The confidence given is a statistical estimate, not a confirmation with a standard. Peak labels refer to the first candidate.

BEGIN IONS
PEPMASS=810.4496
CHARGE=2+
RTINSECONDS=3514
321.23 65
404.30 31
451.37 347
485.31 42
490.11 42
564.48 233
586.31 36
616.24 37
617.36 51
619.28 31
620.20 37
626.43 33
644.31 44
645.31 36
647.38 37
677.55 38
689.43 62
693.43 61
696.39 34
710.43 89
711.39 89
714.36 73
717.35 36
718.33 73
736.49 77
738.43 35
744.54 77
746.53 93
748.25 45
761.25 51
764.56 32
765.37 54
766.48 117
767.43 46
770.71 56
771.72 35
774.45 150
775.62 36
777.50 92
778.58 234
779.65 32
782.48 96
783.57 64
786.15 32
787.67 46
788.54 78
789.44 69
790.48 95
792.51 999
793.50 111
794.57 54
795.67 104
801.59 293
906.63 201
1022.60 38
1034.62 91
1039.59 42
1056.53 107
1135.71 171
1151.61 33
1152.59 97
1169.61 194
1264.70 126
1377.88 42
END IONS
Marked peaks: y1+ = 451.37 | y2+ = 564.48 | y3+ = 693.43 | y5+ = 906.63 | y6+ = 1034.62 | y7+ = 1135.71 | y8+ = 1264.70 | y9+ = 1377.88 | y9++ = 689.43 | b4+ = 485.31 | b5+ = 586.31 | b6+ = 714.36 | b9+ = 1056.53 | b10+ = 1169.61 | y4-NH3+ = 790.48 | b6-H2O+ = 696.39 | b9-NH3+ = 1039.59 | b10-H2O+ = 1151.61 | b10-NH3+ = 1152.59 | p-H2O++ = 801.59
Top candidate: NQIETQVNELK[+304.2071] (near certain, 99%)
Modified residues: a TMTpro tag on K11; Molecular formula: C63[13C]7H119N17[15N]2O24; Mass error: -0.3 ppm; Explained intensity: 39%; Backbone bonds with an ion: 8 of 10; Neutral mass: 1618.885 Da

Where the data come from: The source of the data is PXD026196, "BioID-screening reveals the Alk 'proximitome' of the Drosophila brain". The sample comes from Drosophila melanogaster. Protease for the digest: trypsin. Acquired on Orbitrap Fusion Lumos with CID. Fragment m/z values are accurate only to about 0.5.